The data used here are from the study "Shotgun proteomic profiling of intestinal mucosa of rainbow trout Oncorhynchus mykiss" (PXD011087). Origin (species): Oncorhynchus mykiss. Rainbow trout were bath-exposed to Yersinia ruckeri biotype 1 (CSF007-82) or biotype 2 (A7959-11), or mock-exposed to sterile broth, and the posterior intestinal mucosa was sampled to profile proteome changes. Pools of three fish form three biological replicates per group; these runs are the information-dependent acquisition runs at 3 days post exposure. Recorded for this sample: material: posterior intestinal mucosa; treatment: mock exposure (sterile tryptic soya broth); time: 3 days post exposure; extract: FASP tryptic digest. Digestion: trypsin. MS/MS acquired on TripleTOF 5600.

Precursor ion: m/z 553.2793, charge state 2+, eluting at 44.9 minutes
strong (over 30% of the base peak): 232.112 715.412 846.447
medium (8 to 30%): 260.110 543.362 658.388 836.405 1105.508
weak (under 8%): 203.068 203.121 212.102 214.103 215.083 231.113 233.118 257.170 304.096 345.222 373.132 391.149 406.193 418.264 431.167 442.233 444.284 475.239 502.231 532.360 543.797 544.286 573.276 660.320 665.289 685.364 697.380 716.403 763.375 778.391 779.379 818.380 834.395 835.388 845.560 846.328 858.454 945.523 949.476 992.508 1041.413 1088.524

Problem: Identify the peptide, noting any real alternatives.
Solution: C(cam)VMGDVVAVR (confidence 0.99)

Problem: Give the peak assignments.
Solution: y3 = 345.222 | y5 = 543.362 | y6 = 658.388 | y7 = 715.412 | y8 = 846.447 | y9 = 945.523 | b2 = 260.110 | b3 = 391.149 | b3-18 = 373.132 | a2 = 232.112 | internal MGD = 304.096

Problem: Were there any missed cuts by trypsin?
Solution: Count: 0.

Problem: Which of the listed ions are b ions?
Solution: b2 and b3.

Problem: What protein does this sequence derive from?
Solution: Fatty acid-binding protein, heart (FABPH, C1BH46), residues 120 to 129 (other genes whose proteins hold it: 1).